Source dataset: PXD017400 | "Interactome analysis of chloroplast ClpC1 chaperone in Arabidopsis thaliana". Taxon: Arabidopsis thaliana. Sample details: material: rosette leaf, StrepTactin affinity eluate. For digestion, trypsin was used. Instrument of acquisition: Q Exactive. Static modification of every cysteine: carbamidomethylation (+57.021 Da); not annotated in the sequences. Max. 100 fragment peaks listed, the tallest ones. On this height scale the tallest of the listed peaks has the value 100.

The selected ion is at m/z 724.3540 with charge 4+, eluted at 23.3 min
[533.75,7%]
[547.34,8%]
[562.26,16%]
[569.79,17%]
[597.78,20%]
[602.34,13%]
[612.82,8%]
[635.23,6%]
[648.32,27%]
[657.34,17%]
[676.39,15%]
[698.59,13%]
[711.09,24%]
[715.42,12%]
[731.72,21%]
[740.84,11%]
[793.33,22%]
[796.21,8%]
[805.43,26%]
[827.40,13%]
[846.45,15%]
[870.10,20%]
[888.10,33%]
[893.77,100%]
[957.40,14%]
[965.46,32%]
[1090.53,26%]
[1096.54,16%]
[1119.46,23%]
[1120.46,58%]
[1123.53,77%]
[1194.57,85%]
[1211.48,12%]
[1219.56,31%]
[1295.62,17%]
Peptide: SQAETGEIKGHYLNATAGTCEEMIKR
Assignment confidence: 0.50
Competing matches: SQAETGEIKGHYLNATAGTCEEMLKR (0.50)
Measured neutral mass: 2893.387 Da
Identified fragments, taking the likeliest candidate: y8(2+) 533.75; y4 547.34; y9(2+) 562.26; b11(2+) 569.79; y10(2+) 597.78; y11(2+) 648.32; y5 676.39; y13(2+) 740.84; y6 805.43; y23(3+) 870.10; y24(3+) 893.77; y7 965.46; y19(2+) 1096.54; y9 1123.53; y10 1194.57; y11 1295.62